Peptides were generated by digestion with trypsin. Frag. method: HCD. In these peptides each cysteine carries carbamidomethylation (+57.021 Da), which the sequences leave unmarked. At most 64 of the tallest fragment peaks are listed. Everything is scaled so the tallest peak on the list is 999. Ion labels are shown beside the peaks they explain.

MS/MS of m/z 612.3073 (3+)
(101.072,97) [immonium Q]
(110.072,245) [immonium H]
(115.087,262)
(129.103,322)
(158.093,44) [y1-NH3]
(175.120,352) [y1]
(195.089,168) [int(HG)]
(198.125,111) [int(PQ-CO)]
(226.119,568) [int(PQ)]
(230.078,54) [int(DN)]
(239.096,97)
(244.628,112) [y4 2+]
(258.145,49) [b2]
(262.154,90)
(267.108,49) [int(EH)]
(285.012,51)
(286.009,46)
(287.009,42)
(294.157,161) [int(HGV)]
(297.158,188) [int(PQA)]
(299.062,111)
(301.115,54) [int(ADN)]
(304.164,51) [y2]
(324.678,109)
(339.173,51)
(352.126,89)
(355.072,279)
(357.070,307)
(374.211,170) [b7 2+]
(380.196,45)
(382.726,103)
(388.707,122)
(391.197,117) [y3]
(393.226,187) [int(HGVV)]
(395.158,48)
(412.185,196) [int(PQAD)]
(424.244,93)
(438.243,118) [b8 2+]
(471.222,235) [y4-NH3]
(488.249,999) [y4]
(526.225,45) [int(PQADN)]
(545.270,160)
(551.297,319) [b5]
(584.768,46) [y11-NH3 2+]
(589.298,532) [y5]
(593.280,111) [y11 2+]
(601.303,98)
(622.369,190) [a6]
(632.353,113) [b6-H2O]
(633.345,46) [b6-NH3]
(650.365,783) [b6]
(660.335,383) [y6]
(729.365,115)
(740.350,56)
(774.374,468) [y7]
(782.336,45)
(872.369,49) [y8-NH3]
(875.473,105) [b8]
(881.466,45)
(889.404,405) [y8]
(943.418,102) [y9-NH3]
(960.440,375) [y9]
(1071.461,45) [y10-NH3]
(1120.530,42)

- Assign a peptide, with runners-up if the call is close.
  1) KEHGVVPQADNATPSER (confidence 0.99)

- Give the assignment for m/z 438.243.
  m/z 438.243 is identified as b8 2+, representing the first 8 residues (KEHGVVPQ), charge 2+.

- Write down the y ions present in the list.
  y1, y2, y3, y4, y5, y6, y7, y8, y9 and y11.

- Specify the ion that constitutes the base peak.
  m/z 488.249 is y4: the last 4 residues (PSER), charge 1+.

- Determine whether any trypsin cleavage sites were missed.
  1, C-terminal to K1.